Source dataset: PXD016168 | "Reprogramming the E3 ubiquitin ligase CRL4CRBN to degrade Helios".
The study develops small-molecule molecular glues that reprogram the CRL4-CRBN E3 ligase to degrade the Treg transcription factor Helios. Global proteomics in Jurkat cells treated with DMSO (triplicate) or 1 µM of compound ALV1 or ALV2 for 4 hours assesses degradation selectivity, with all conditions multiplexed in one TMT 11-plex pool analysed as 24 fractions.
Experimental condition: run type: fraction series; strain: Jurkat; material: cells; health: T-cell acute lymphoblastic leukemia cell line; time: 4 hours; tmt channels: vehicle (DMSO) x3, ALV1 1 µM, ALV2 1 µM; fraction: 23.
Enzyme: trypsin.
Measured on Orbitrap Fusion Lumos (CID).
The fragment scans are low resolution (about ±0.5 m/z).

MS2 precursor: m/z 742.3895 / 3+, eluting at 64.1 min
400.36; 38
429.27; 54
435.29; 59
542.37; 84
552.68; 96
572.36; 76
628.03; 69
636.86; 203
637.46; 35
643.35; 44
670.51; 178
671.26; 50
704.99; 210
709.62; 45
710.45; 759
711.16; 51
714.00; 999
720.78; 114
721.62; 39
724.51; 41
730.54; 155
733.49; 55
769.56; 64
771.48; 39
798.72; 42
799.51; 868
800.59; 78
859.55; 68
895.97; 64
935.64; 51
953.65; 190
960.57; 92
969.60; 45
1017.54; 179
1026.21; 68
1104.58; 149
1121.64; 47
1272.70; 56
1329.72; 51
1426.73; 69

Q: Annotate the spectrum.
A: y3 435.29, y4 572.36, y5 643.35, y6 730.54, y7 859.55, y8 960.57, y9 1017.54, y10 1104.58, y12 1272.70, y12++ 636.86, y13 1329.72, y14 1426.73, y14++ 714.00, b2 429.27, b3 542.37, b4 670.51, b5 799.51, b7 953.65, b9 1121.64, b16++ 895.97, b17++ 969.60, b18++ 1026.21, y12-H2O++ 628.03, y14-H2O++ 704.99, y15-H2O++ 769.56, b7-H2O 935.64, a5 771.48, y10++ or b9-H2O++ 552.68, b5 iso1 800.59

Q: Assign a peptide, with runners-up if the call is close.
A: [TMT6plex]-AQLQEPGPASGTESAHFLR 99%

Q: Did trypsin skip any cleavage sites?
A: No site was missed.

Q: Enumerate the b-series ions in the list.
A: b2, b3, b4, b5, b7, b9, b16, b17 and b18.